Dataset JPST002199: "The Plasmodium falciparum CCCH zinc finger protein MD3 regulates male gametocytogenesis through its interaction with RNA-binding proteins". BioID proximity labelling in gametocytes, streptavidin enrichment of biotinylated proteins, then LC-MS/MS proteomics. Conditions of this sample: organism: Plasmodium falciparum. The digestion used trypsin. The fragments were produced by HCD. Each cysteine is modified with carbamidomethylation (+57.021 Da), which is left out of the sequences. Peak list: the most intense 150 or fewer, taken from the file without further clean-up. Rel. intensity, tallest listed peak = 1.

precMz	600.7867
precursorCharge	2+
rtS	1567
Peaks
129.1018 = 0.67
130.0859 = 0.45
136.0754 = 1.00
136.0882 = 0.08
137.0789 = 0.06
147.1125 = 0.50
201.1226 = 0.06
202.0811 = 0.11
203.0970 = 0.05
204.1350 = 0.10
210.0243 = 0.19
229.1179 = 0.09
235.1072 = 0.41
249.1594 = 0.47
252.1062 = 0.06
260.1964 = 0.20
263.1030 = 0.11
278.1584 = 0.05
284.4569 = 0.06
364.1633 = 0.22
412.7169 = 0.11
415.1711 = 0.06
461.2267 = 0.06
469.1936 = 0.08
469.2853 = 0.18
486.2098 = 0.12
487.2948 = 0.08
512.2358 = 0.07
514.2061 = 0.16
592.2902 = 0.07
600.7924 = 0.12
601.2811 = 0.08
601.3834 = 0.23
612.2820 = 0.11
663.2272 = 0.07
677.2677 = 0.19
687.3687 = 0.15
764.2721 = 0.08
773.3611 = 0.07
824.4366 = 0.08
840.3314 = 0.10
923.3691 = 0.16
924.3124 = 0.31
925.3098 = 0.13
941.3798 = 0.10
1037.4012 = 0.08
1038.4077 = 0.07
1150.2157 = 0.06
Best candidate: DFNHYYTLK
Conf.: very strong
Modified residues: none | Formula: C57H77N13O16 | Error: -1.9 ppm | Cleavages seen: 7 of 8 | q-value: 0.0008 | Measured neutral mass: 1199.559 Da | Stretches of unproven order: D1-F2
Peak identities:
- y_1, 147.1125
- y_2, 260.1964
- y_5, 687.3687
- y_6, 824.4366
- y_6^2, 412.7169
- b_2, 263.1030
- b_4, 514.2061
- b_5, 677.2677
- b_6, 840.3314
- b_7, 941.3798
- y_1-18, 129.1018
- y_1-17, 130.0859
- y_7-17^2, 461.2267
- b_7-18, 923.3691
- a_2, 235.1072
- a_4, 486.2098
- parent^2, 600.7924
- internal-NHY, 415.1711
- Imm-Y, 136.0754
- Imm-Y+i, 137.0789